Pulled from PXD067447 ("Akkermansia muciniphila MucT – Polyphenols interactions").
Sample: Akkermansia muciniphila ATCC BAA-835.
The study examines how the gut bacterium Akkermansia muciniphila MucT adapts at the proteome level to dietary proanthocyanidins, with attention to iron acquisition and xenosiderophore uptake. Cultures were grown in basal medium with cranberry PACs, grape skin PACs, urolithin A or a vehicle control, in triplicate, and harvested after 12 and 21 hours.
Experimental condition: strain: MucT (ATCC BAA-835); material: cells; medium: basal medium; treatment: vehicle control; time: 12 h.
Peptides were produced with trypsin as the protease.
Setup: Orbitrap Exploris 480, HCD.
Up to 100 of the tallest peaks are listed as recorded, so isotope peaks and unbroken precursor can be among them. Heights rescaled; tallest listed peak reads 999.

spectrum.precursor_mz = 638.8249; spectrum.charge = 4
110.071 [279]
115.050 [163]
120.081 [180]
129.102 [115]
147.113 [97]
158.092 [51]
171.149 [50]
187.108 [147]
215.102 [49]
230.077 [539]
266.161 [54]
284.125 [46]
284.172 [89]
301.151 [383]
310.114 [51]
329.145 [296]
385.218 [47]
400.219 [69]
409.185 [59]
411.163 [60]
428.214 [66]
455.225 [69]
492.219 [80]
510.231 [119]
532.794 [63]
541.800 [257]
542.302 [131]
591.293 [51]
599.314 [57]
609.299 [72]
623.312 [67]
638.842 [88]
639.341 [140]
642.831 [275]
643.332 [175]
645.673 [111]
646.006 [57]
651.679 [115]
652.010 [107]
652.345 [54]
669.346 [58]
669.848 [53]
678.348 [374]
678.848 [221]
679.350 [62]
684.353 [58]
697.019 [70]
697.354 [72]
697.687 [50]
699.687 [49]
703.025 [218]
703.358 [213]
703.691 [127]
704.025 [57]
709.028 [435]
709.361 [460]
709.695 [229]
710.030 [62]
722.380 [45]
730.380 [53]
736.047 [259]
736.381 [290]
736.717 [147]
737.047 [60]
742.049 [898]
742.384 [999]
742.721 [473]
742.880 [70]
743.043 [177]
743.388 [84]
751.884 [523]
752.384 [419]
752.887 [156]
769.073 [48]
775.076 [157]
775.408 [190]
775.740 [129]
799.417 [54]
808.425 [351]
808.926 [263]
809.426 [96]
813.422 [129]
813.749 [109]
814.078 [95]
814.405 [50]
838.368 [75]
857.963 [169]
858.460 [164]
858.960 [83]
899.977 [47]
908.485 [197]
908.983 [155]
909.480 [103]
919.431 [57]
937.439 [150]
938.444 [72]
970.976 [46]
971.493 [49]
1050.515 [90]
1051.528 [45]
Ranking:
1) GGDVVGDHTVIFASDGERLELTHK | high
Molecular formula: C110H174N32O38; Calculated monoisotopic mass: 2551.2667 Da; Error: +1.5 ppm; Matched intensity: 79%; Bonds covered: 16 of 23; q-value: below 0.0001; Protein match: 4-hydroxy-tetrahydrodipicolinate reductase (dapB, B2UMF1); Protein positions: 186-209; Taxon: Akkermansia muciniphila
Fragment matches: 147.113 y1, 284.172 y2, 385.218 y3, 541.800 y9++, 599.314 y10++, 642.831 y11++, 678.348 y12++, 751.884 y13++, 808.425 y14++, 857.963 y15++, 908.485 y16++, 651.679 y17+++, 709.028 y19+++, 742.049 y20+++, 775.076 y21+++, 813.422 y22+++, 115.050 b2, 230.077 b3, 329.145 b4, 428.214 b5, 838.368 b9, 937.439 b10, 1050.515 b11, 129.102 y1-H2O, 266.161 y2-H2O, 532.794 y9-H2O++, 669.346 y12-H2O++, 799.417 y14-H2O++, 899.977 y16-NH3++, 919.431 b10-H2O, 301.151 a4, 400.219 a5, 187.108 internal DV-CO, 215.102 internal DV, 310.114 internal GDH, 409.185 internal VGDH, 411.163 internal GDHT, 110.071 imm H, 120.081 imm F, 542.302 y9++ 13C, 643.332 y11++ 13C, 652.010 y17+++ 13C, 652.345 y17+++ 13C2, 669.848 y12-H2O++ 13C, 678.848 y12++ 13C, 679.350 y12++ 13C2, 709.361 y19+++ 13C, 709.695 y19+++ 13C2, 710.030 y19+++ 13C3, 742.384 y20+++ 13C, 742.721 y20+++ 13C2, 752.384 y13++ 13C, 752.887 y13++ 13C2, 775.408 y21+++ 13C, 775.740 y21+++ 13C2, 808.926 y14++ 13C, 809.426 y14++ 13C2, 813.749 y22+++ 13C, 814.078 y22+++ 13C2, 814.405 y22+++ 13C3, 858.460 y15++ 13C, 858.960 y15++ 13C2, 908.983 y16++ 13C, 909.480 y16++ 13C2, 938.444 b10 13C